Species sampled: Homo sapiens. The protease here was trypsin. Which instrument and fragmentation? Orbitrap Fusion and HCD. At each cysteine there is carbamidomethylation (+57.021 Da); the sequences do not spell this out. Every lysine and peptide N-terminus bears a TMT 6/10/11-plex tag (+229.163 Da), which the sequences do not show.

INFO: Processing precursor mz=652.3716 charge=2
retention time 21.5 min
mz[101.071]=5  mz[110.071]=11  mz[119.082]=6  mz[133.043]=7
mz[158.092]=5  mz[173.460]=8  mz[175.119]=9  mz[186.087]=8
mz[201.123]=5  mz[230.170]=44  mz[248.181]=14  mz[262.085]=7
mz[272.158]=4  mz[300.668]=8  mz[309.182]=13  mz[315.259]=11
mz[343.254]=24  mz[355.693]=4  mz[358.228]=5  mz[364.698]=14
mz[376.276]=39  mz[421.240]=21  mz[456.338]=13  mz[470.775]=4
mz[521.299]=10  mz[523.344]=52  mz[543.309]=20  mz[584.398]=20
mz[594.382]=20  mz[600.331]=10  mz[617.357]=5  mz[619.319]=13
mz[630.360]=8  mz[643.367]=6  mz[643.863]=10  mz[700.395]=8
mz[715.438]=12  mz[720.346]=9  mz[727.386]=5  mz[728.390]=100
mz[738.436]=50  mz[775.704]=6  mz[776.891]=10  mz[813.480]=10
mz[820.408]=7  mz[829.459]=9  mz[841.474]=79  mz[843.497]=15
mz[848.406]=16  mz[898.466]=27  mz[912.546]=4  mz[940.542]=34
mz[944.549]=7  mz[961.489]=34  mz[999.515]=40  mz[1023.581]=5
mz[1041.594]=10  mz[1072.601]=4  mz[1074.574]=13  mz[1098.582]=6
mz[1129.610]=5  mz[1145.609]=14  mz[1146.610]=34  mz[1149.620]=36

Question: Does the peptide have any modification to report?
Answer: No modification to report.

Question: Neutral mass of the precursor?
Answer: Computed: 1302.729 Da. Method: (m/z − 1.00728) × 2.

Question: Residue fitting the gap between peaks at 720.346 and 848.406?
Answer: Observed 128.060, residue mass 128.059, matched to glutamine (Q).

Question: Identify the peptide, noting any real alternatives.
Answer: LLQMQTQGR, 99%

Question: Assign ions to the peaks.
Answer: 175.12 y1; 720.35 y6; 848.41 y7; 961.49 y8; 343.25 b1; 456.34 b2; 584.40 b3; 715.44 b4; 843.50 b5; 944.55 b6; 1072.60 b7; 158.09 y1-NH3; 315.26 a1; 643.37 precursor-H2O^2+; 643.86 precursor-NH3^2+; 101.07 imm. Q; 230.17 whole tag

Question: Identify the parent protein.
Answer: Dynein regulatory complex protein 10 (IQCD, Q96DY2), residues 168 to 176.